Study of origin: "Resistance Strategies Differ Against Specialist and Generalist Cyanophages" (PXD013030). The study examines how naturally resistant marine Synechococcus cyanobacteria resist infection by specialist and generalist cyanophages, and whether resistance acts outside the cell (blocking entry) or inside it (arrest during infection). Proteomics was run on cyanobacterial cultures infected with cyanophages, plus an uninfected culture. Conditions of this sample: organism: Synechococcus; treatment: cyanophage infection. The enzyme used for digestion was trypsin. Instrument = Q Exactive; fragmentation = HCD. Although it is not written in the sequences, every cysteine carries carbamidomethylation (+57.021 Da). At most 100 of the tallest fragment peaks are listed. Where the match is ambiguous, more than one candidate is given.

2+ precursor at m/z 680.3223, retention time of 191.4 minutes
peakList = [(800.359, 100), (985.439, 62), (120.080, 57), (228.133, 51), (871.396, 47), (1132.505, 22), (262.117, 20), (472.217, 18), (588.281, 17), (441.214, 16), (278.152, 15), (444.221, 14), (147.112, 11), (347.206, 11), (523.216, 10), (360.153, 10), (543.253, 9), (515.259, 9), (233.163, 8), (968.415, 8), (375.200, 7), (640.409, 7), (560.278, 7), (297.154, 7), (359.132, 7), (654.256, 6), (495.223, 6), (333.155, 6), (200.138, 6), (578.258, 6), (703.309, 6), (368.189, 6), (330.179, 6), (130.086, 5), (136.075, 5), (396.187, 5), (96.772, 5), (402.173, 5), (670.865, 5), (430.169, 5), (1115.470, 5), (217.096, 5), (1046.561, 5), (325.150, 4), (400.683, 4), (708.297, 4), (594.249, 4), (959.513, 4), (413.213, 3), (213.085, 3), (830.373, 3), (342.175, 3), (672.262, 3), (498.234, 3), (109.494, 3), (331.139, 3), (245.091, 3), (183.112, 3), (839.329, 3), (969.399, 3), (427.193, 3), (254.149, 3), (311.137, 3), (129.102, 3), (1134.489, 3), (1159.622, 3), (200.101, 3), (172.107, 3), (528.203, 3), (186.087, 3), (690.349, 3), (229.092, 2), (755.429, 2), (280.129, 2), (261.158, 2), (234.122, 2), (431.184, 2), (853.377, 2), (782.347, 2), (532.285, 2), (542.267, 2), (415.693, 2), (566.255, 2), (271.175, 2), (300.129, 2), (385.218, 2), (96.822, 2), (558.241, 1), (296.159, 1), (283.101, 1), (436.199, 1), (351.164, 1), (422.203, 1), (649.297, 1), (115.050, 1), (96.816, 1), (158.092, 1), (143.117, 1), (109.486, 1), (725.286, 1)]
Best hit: GGLFNAPDFYMK (prob. 99%)
Calculated monoisotopic mass: 1358.6329 Da
Precursor mass error: -2.1 ppm
Explained intensity: 74%
Backbone bonds with an ion: 10 of 11
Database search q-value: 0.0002
Precursor neutral mass: 1358.630 Da
What each peak is: [(800.36, "y6"), (985.44, "y8"), (120.08, "immonium F"), (228.13, "b3"), (871.40, "y7"), (1132.51, "y9"), (262.12, "int FN"), (472.22, "b5-NH3"), (588.28, "y4"), (441.21, "y3"), (278.15, "y2"), (147.11, "y1"), (347.21, "a4"), (523.22, "int PDFY"), (360.15, "int PDF"), (543.25, "b6-NH3"), (233.16, "int LF-CO"), (968.42, "y8-NH3"), (375.20, "b4"), (560.28, "b6"), (654.26, "int PDFYM"), (333.16, "int FNA"), (200.14, "a3"), (703.31, "y5"), (130.09, "y1-NH3"), (136.08, "immonium Y"), (1115.47, "y9-NH3"), (400.68, "y6++"), (213.09, "int PD"), (427.19, "y7-H2O++"), (311.14, "int FY"), (129.10, "y1-H2O"), (186.09, "int NA"), (261.16, "int LF"), (234.12, "int FN-CO"), (782.35, "y6-H2O"), (532.29, "a6"), (542.27, "b6-H2O"), (558.24, "y9-NH3++"), (436.20, "y7++"), (115.05, "b2"), (158.09, "int NA-CO")]